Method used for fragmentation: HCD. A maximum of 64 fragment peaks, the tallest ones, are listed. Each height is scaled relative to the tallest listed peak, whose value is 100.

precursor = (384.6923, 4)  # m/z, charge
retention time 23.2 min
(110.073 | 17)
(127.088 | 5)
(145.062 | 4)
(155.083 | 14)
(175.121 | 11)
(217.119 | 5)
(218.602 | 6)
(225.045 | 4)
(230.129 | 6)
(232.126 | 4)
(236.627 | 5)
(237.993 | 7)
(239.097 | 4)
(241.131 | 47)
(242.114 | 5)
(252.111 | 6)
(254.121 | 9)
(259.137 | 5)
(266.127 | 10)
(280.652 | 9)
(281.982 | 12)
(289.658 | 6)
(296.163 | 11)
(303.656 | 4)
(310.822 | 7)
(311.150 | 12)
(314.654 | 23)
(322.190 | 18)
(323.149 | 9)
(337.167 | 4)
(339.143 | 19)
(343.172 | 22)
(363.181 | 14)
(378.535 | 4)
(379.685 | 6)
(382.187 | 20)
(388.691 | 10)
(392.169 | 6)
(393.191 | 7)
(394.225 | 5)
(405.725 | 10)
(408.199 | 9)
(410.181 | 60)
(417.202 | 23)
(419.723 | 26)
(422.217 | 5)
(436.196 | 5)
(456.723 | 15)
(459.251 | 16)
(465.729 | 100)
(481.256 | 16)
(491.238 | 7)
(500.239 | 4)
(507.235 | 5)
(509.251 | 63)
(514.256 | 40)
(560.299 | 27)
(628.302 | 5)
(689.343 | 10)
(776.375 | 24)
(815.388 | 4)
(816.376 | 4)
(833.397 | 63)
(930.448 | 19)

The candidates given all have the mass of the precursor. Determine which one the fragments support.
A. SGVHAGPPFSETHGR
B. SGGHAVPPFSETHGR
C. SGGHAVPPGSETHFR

Answer C: SGGHAVPPGSETHFR. Matches among the b and y ions: 11 for A, 13 for B and 21 for C.

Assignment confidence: 0.99
Peak labels: 175.121 (y1), 322.190 (y2), 459.251 (y3), 230.129 (y3 2+), 560.299 (y4), 280.652 (y4 2+), 689.343 (y5), 776.375 (y6), 388.691 (y6 2+), 833.397 (y7), 417.202 (y7 2+), 930.448 (y8), 465.729 (y8 2+), 310.822 (y8 3+), 514.256 (y9 2+), 343.172 (y9 3+), 145.062 (b2), 339.143 (b4), 410.181 (b5), 509.251 (b6), 303.656 (b7 2+), 379.685 (y6-H2O 2+), 815.388 (y7-H2O), 816.376 (y7-NH3), 408.199 (y7-H2O 2+), 456.723 (y8-H2O 2+), 392.169 (b5-H2O), 491.238 (b6-H2O), 311.150 (a4), 382.187 (a5), 481.256 (a6), 127.088 (int PG-CO), 155.083 (int PG), 242.114 (int PGS), 252.111 (int GGH), 266.127 (int GHA), 323.149 (int GGHA), 110.073 (imm. H)